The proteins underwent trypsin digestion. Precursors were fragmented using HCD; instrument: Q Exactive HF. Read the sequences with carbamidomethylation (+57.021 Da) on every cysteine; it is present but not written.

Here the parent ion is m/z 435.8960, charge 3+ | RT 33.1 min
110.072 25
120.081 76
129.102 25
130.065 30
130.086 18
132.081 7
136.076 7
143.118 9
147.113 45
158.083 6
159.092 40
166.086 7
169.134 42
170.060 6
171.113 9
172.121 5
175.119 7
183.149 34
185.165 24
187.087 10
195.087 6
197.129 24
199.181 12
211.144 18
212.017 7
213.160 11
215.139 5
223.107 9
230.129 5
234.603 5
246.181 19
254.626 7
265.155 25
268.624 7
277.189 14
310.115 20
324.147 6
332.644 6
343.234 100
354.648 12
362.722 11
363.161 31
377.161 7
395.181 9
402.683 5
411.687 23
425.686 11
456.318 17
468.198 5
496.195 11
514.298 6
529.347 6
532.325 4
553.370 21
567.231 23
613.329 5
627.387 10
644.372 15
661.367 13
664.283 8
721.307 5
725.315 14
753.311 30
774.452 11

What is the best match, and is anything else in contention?
AWHGDWPLPVK
Estimated confidence: very strong

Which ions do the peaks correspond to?
110.07 [H immonium] | 129.10 [y1-18] | 130.09 [y1-17] | 147.11 [y1] | 159.09 [W immonium] | 172.12 [y3^2+] | 230.13 [a2] | 246.18 [y2] | 277.19 [y5^2+] | 310.12 [internal HGD] | 343.23 [y3] | 377.16 [b6^2+] | 395.18 [b3] | 425.69 [b7^2+] | 456.32 [y4] | 496.20 [internal WHGD] | 553.37 [y5] | 567.23 [b5] | 725.32 [a6] | 753.31 [b6]

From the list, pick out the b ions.
b3, b5, b6 and b7.

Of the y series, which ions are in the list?
y1, y2, y3, y4 and y5.